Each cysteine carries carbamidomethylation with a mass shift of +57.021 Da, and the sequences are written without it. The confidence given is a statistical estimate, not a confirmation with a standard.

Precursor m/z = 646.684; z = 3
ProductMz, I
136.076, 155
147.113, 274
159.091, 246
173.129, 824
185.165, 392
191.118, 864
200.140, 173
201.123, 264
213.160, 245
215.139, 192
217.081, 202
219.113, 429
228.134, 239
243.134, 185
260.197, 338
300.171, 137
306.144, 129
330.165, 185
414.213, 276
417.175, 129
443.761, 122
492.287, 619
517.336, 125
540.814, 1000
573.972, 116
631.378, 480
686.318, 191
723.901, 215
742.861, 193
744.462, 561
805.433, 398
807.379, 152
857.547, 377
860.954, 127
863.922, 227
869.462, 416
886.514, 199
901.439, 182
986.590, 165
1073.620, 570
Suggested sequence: SLQYFRPNTDITLELK
Est. probability: 0.90
Could also be: n/a
Molecular formula: C88H140N22O27
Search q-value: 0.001
From protein: Major facilitator superfamily (MFS) profile domain-containing protein (PSYICH_LOCUS3969, A0A9P0CPB3)
Precursor neutral mass: 1937.030 Da
Residues the ladder does not order: S1-L2, F5-E14
Peak annotations:
| m/z | ion |
|---|---|
| 173.129 | a2 |
| 869.462 | y14 2+ |
| 805.433 | y13 2+ |
| 260.197 | y2 |
| 147.113 | y1 |
| 201.123 | b2 |
| 723.901 | y12 2+ |
| 330.165 | internal-TDI |
| 136.076 | imm Y |
| 860.954 | y14-NH3 2+ |
Another precursor seems to contribute: AFSELINGTVLK (2+), giving b2 219.113, b3 306.144, y5 517.336, y6 631.378, y7 744.462, y8 857.547, y9 986.590, y10 1073.620

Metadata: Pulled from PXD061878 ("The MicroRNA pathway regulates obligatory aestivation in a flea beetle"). This sample is of Psylliodes chrysocephalus origin. Recorded for this sample: material: whole body, adult females (pool of 4). Proteins were digested with trypsin. Instrument used: Q Exactive. Fragmentation used: HCD.